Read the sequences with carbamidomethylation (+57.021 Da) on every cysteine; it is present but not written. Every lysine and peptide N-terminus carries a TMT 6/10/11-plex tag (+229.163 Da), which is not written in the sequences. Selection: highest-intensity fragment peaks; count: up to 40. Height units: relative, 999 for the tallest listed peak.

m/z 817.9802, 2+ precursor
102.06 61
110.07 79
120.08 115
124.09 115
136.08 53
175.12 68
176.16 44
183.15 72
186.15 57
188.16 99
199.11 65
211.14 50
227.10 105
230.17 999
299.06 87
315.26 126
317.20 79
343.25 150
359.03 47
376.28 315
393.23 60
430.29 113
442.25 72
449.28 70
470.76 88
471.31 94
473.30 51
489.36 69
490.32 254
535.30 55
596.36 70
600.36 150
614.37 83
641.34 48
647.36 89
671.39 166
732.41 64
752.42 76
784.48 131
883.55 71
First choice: IQEALVFDNK [confident]
Calculated mass: 1633.9445 Da | Matched intensity: 59% | Bond coverage: 8 of 9 | Protein: Alpha-actinin-2 (Actn2, Q9JI91) | Position in protein: 702-711 | Taxon: Mus musculus | Specificity: one end was not made by the enzyme
Interpreted peaks: cleaved tag (230.17), y1 (376.28), y2 (490.32), b4 (671.39), b3 (600.36), b1 (343.25), b5 (784.48), a1 (315.26), Imm-F (120.08), b2 (471.31), y4 (752.42), b6 (883.55), Imm-E (102.06), y2-NH3 (473.30)

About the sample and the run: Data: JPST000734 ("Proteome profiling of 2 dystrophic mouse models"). The sample was prepared from Mus musculus. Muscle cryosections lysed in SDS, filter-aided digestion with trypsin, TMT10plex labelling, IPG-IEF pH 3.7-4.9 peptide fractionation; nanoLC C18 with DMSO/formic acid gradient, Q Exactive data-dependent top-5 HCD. Conditions of this sample: strain: C57BL/6 background; material: tibialis anterior muscle; health: mixed: healthy and Duchenne muscular dystrophy models; multiplexed genotypes: wild type, mdx, mdx52 (3 mice each); fraction: IEF fraction 41. The proteins had been digested by trypsin. Acquisition: HCD on Q Exactive.